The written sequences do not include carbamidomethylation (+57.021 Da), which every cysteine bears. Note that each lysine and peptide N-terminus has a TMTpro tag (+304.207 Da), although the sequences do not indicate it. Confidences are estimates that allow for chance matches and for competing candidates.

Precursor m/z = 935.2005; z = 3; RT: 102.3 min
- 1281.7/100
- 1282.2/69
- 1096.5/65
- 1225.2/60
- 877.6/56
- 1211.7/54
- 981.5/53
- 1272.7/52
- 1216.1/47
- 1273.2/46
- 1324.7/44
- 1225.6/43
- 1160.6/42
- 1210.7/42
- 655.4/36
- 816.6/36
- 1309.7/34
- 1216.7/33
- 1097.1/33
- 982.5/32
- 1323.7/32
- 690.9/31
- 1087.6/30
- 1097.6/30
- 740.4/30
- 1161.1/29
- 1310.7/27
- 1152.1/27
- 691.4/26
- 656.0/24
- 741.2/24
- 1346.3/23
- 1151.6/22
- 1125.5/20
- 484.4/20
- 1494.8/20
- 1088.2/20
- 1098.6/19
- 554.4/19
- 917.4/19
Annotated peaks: 816.6 b5, 877.6 y5
Call: LSVIVPFYNVQQYAPDTLK
ID confidence: weak

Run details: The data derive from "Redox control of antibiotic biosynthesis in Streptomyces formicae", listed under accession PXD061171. Material from Streptomyces formicae was analysed. Conditions of this sample: material: whole-cell biomass; medium: SFM agar; time: 5 days growth. The protease used was trypsin. Spectra from Orbitrap Eclipse, fragmentation method CID. Fragment m/z values are accurate only to about 0.5.